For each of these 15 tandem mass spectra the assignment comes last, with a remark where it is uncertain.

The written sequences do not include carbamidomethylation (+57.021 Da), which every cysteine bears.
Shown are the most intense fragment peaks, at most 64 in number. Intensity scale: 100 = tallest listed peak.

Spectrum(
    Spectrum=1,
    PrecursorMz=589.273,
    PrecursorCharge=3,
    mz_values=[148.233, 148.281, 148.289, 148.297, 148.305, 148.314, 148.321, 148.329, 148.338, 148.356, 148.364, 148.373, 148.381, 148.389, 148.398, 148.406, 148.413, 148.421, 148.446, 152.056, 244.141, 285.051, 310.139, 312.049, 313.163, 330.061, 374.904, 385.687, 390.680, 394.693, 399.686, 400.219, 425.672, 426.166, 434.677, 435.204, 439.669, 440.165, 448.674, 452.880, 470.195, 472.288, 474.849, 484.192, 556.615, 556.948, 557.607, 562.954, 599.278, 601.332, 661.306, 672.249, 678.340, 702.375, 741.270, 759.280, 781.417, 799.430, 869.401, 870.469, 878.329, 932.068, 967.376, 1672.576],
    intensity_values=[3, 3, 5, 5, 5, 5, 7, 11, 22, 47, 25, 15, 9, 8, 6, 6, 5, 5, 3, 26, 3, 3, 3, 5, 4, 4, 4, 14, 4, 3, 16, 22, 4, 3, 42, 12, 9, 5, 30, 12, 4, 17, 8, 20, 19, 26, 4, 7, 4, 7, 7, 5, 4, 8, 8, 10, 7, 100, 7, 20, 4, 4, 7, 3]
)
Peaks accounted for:
y4: 472.29
y5: 601.33
y6: 702.38
y7: 799.43
y7++: 400.22
y8: 870.47
y12++: 678.34
b2: 244.14
b5: 672.25
b6: 759.28
b7++: 448.67
b8: 967.38
b8++: 484.19
y7-H2O: 781.42
b3-H3PO4: 313.16
b6-H3PO4: 661.31
b6-H2O: 741.27
b7-H2O: 878.33
b7-H3PO4++: 399.69
b7-H2O++: 439.67
b7-NH3++: 440.17
b8-H3PO4: 869.40
b8-H3PO4++: 435.20
precursor-H3PO4+++: 556.62
precursor-H3PO4+++ isotope: 556.95
Proposed peptide: RSS[Phospho]FNSHAPTEPISR
Reliability: fair, 80%
Alternative assignments: RS[Phospho]SFNSHAPTEPISR [speculative, 20%]

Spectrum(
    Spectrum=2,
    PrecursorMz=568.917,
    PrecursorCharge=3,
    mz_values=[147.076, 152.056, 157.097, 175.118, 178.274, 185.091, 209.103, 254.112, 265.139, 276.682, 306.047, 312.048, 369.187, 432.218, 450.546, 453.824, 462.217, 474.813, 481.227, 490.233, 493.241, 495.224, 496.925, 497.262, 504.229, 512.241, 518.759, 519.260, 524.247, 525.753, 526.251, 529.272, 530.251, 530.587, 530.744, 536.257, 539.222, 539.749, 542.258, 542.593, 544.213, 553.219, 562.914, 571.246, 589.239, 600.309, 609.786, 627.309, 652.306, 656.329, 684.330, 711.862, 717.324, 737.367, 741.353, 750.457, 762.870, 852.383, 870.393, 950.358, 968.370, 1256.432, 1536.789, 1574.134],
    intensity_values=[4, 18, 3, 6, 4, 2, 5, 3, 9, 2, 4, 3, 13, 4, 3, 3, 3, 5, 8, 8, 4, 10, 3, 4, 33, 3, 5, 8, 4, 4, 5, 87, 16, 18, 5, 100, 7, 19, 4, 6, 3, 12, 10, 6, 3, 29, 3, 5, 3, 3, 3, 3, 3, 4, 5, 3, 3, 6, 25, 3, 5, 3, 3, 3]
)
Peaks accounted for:
y1: 175.12
y4: 432.22
y5: 529.27
y5++: 265.14
y6: 600.31
y7: 737.37
y7++: 369.19
y9++: 462.22
y10++: 518.76
b8: 968.37
b9++: 553.22
y5-NH3: 512.24
b5-H3PO4: 571.25
b6-H3PO4: 684.33
b7-H3PO4: 741.35
b8-H3PO4: 870.39
b8-H2O: 950.36
b9-H3PO4++: 504.23
b9-H2O++: 544.21
b10-H3PO4++: 539.75
b13-H3PO4++: 652.31
precursor-H3PO4+++: 536.26
precursor-H2O+++: 562.91
int(HA): 209.10
Proposed peptide: ERESS[Phospho]IGEHAPGAER
Reliability: tentative, 60%
Alternative assignments: ERES[Phospho]SIGEHAPGAER [tentative, 40%]

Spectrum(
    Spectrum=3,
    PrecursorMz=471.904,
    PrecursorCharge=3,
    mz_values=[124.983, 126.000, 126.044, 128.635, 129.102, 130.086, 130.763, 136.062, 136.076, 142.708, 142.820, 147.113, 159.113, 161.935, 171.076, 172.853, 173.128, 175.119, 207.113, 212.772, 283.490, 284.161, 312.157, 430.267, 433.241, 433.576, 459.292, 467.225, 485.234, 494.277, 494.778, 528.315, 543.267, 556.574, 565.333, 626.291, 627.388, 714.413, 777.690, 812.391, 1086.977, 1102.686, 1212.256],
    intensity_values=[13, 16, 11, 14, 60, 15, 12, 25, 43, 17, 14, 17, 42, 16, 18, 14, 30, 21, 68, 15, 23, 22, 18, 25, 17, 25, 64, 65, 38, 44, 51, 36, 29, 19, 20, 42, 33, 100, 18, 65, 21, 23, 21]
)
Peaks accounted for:
y1: 147.11
y4: 459.29
y5: 626.29
y7: 812.39
y10++: 543.27
y1-H2O: 129.10
y1-NH3: 130.09
y5-H3PO4: 528.32
y6-H3PO4: 627.39
y7-H3PO4: 714.41
y10-H3PO4++: 494.28
b3-NH3: 312.16
b5-H2O: 485.23
y10-H3PO4++ isotope: 494.78
Proposed peptide: QSISSVSVS[Phospho]PSKK
Reliability: firm, 98%
Alternative assignments: none

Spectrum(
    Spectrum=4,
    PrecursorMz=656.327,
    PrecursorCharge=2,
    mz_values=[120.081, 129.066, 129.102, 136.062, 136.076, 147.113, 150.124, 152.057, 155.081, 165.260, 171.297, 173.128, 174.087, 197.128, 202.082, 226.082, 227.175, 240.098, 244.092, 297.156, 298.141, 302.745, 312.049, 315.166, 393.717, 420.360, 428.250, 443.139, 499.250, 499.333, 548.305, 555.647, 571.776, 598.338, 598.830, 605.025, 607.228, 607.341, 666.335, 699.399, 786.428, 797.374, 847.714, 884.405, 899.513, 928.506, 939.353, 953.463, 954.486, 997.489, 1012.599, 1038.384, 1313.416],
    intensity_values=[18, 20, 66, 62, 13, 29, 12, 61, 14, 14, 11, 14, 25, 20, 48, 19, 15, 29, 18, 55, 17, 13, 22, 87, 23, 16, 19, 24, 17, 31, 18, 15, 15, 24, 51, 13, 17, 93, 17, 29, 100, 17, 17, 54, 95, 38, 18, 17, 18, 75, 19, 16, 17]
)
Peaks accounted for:
y1: 147.11
y4: 499.33
y5: 666.34
y6: 797.37
y7: 884.41
y8: 997.49
y8++: 499.25
b2: 202.08
b3: 315.17
b4: 428.25
y1-H2O: 129.10
y6-H3PO4: 699.40
y7-H3PO4: 786.43
y7-H3PO4++: 393.72
y8-H3PO4: 899.51
y9-H3PO4: 1012.60
b3-H2O: 297.16
b3-NH3: 298.14
a2: 174.09
precursor-H3PO4++: 607.34
int(PV): 197.13
int(II): 227.18
Proposed peptide: NSIISMS[Phospho]PVRK
Reliability: firm, 99%
Alternative assignments: none

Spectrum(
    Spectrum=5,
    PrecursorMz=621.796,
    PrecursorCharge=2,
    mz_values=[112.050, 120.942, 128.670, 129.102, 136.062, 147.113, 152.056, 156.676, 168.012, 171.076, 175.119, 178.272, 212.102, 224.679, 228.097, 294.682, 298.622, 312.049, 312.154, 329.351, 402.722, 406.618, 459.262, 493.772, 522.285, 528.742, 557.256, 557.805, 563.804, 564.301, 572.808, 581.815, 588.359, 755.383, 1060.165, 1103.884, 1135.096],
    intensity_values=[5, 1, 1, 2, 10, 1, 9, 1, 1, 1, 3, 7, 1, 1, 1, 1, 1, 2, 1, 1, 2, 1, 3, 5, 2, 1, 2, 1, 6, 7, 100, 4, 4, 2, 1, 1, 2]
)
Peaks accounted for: none
Proposed peptide: none found

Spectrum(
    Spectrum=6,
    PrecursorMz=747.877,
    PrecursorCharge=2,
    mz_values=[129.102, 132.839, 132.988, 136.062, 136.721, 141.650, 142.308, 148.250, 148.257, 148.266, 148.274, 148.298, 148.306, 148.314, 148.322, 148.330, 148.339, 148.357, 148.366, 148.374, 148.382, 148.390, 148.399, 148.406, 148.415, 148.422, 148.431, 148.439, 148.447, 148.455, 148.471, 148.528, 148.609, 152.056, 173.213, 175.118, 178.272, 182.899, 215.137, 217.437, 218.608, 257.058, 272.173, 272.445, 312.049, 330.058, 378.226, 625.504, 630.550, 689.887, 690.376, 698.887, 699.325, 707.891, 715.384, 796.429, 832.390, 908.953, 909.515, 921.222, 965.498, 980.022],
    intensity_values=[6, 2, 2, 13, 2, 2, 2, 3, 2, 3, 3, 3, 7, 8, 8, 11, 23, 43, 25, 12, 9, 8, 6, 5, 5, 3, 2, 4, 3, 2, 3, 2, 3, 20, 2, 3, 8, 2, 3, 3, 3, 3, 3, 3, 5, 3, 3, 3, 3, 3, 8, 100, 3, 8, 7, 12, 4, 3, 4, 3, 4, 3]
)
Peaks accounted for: none
Proposed peptide: no peptide assigned

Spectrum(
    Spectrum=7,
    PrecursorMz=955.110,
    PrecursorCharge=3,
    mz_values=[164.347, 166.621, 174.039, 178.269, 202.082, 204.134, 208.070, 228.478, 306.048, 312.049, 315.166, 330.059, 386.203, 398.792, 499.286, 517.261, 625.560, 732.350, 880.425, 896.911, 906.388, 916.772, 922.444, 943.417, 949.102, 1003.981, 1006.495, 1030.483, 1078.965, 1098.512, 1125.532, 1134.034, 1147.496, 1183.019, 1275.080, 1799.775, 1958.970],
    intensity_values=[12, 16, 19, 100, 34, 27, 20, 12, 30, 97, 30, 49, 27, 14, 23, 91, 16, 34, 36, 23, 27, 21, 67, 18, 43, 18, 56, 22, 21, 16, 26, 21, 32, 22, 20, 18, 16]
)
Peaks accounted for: none
Proposed peptide: none found

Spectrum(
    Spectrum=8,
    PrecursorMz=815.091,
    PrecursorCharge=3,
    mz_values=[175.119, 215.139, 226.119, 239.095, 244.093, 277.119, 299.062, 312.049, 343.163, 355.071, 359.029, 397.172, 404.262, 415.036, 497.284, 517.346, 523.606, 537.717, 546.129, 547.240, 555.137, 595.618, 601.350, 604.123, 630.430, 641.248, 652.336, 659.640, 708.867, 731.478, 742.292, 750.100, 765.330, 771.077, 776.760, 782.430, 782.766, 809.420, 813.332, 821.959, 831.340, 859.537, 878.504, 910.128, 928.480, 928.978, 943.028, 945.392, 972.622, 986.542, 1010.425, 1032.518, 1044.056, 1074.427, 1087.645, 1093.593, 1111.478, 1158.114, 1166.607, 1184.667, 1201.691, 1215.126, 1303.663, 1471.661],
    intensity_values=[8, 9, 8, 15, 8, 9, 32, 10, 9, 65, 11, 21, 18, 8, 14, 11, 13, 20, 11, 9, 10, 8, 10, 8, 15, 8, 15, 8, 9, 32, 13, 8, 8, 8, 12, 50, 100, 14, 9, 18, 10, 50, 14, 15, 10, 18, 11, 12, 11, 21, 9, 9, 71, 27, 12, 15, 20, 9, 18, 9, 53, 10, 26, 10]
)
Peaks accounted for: none
Proposed peptide: none found

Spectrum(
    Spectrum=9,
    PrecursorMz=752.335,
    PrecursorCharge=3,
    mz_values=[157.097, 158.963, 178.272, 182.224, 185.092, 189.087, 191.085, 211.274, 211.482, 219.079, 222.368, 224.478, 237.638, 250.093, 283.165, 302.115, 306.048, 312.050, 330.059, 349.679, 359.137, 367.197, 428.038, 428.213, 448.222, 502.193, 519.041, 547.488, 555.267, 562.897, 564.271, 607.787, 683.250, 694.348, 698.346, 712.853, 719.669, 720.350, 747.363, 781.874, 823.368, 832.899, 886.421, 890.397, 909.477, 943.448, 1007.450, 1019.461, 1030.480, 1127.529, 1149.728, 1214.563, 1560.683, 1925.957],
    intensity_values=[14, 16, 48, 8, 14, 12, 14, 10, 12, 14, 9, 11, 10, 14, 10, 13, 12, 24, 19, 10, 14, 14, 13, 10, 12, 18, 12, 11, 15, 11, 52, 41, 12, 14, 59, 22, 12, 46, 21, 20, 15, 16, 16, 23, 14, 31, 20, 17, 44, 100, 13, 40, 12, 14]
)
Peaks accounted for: none
Proposed peptide: no confident match

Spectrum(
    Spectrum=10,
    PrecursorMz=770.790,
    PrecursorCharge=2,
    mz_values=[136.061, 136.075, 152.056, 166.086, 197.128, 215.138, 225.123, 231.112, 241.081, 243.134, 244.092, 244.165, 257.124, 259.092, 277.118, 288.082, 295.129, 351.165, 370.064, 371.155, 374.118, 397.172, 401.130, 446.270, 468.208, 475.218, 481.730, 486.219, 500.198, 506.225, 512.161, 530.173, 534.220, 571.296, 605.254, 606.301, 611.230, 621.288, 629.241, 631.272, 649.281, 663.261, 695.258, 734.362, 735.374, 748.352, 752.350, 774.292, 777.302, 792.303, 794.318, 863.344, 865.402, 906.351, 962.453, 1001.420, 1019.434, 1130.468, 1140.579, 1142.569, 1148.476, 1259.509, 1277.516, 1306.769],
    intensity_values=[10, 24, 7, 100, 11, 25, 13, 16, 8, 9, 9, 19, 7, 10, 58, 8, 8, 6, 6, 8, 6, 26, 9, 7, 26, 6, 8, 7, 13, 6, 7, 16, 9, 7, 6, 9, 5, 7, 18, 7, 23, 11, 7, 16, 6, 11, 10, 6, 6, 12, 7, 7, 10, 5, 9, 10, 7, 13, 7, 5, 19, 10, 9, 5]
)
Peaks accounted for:
y1: 166.09
y2: 295.13
b2: 243.13
b5: 486.22
b6: 649.28
b7: 748.35
y2-H2O: 277.12
y6-H3PO4: 695.26
y7-H3PO4: 794.32
b2-H2O: 225.12
b4-H2O: 397.17
b5-H2O: 468.21
b6-H2O: 631.27
b10-H3PO4: 1019.43
b11-H3PO4: 1148.48
b12-H3PO4: 1277.52
a2: 215.14
a6: 621.29
int(EE-H2O): 241.08
int(GDA): 244.09
int(EE): 259.09
int(S[Phospho]SD): 370.06
int(DEE): 374.12
imm. Y: 136.08
Proposed peptide: ELGDAYVS[Phospho]SDEEF
Reliability: tentative, 50%
Alternative assignments: ELGDAYVSS[Phospho]DEEF [tentative, 45%]

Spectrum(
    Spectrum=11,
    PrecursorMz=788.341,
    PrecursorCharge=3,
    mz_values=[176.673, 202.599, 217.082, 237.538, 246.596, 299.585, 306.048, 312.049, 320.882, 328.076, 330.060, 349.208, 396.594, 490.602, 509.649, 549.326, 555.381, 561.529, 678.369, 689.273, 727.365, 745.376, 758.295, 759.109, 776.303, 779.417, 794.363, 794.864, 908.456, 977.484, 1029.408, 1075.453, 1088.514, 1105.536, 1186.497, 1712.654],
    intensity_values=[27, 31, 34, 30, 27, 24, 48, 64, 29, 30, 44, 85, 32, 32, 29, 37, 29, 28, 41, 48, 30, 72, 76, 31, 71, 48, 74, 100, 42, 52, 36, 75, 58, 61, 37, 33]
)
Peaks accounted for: none
Proposed peptide: no reliable match

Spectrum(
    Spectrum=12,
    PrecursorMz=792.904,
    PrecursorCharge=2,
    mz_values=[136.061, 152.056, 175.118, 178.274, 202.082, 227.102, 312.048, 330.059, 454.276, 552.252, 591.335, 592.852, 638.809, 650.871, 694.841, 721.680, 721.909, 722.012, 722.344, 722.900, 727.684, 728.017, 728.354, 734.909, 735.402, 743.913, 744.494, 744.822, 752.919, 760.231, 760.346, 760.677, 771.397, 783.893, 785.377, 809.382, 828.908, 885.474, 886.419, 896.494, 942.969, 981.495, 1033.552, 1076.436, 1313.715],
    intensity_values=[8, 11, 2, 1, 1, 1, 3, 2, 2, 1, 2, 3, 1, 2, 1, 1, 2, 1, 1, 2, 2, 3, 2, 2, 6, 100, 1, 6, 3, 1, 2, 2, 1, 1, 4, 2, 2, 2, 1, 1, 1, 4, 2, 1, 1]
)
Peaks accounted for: none
Proposed peptide: no reliable match

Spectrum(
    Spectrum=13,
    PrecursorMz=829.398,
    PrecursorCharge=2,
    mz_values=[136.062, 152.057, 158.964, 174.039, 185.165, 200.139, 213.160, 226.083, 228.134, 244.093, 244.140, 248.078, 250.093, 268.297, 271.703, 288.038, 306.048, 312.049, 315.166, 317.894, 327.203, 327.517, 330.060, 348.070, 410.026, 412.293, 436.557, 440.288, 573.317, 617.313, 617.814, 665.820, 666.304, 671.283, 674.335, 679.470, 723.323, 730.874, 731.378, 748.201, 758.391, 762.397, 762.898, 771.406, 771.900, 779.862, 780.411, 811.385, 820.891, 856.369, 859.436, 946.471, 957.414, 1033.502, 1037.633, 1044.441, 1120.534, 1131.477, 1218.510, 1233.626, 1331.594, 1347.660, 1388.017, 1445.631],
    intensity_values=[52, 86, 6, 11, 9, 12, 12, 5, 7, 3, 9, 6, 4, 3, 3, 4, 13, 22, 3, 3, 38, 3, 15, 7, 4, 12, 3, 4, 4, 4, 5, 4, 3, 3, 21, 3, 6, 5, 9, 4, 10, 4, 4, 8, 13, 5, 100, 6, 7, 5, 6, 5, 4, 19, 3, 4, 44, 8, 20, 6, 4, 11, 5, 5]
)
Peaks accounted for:
y5: 671.28
y7: 856.37
y8: 957.41
y9: 1044.44
y10: 1131.48
y11: 1218.51
y12: 1331.59
y12++: 666.30
y13: 1445.63
y13++: 723.32
y14++: 779.86
b2: 213.16
b3: 327.20
b4: 440.29
y2-H3PO4: 244.14
y5-H3PO4: 573.32
y7-H3PO4: 758.39
y9-H3PO4: 946.47
y10-H3PO4: 1033.50
y11-H3PO4: 1120.53
y12-H3PO4: 1233.63
y12-H3PO4++: 617.31
y13-H3PO4: 1347.66
y13-H3PO4++: 674.34
y14-H3PO4++: 730.87
a2: 185.17
a4: 412.29
precursor-H3PO4++: 780.41
precursor-NH3++: 820.89
int(LN-CO): 200.14
int(LN): 228.13
int(NIS): 315.17
y12-H3PO4++ isotope: 617.81
y14-H3PO4++ isotope: 731.38
Proposed peptide: VLNISSSTGQNSKS[Phospho]R
Reliability: good, 90%
Alternative assignments: VLNISSSTGQNS[Phospho]KSR [speculative, 10%]

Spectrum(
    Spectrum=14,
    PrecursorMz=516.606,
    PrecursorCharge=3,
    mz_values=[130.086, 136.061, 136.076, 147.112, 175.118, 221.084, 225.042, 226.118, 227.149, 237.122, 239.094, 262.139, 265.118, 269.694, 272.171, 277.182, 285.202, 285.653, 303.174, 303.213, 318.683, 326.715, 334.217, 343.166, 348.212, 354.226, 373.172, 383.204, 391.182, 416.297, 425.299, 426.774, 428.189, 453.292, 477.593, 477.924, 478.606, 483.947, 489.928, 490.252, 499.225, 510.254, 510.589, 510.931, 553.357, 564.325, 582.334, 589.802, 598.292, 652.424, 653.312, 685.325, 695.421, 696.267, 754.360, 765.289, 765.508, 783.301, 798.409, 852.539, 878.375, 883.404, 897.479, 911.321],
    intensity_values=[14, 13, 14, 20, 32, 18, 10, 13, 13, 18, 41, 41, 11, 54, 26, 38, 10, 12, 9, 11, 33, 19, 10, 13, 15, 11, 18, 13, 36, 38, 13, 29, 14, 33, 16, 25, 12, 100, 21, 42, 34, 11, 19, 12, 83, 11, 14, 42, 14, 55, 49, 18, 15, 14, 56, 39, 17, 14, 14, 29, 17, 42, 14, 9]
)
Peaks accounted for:
y1: 175.12
y2: 303.21
y3: 416.30
y4: 553.36
y4++: 277.18
y5: 652.42
y5++: 326.72
y6: 765.51
y7: 852.54
y7++: 426.77
b6: 696.27
b7: 783.30
y2-H2O: 285.20
b4-H3PO4: 428.19
b5-H3PO4: 499.23
b6-H3PO4: 598.29
b7-H3PO4: 685.33
b7-H2O: 765.29
b7-H3PO4++: 343.17
b8-H3PO4: 798.41
b8-H2O: 878.38
b9-H3PO4: 897.48
precursor-H3PO4+++: 483.95
precursor-NH3+++: 510.93
Proposed peptide: RSDS[Phospho]AVSIVHLKR
Reliability: tentative, 50%
Alternative assignments: RS[Phospho]DSAVSIVHLKR [tentative, 45%]

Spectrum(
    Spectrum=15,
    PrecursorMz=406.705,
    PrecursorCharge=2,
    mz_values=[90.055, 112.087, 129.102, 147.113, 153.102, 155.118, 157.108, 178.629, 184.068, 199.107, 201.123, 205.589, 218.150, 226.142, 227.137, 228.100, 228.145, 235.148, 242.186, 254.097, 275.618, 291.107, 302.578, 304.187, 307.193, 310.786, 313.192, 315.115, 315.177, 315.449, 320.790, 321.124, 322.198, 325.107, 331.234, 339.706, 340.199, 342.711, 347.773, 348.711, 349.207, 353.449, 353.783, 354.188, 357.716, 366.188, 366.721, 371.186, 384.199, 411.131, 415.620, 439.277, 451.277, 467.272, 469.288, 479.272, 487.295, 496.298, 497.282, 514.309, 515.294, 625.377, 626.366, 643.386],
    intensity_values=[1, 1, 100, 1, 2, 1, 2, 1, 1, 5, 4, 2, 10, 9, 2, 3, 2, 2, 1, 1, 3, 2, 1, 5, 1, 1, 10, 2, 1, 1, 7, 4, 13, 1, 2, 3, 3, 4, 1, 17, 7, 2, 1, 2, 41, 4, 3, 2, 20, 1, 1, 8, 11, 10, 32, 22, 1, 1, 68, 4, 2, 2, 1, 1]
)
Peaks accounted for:
y1: 90.06
y2: 218.15
y3: 331.23
b2: 228.15
b3: 315.18
y2-NH3: 201.12
b4-H3PO4: 384.20
b5-H3PO4: 497.28
b6-H3PO4: 625.38
b6-H3PO4++: 313.19
precursor-H3PO4++: 357.72
imm. R-NH3: 112.09
Proposed peptide: RASS[Phospho]LKA
Reliability: good, 95%
Alternative assignments: none

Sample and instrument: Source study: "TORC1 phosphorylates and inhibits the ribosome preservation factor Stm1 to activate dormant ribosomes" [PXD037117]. Organisms in this study: Saccharomyces cerevisiae and Homo sapiens. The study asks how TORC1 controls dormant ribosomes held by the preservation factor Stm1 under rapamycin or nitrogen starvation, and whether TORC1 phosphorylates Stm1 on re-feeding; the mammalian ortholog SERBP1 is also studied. Acquired on Orbitrap Fusion Lumos.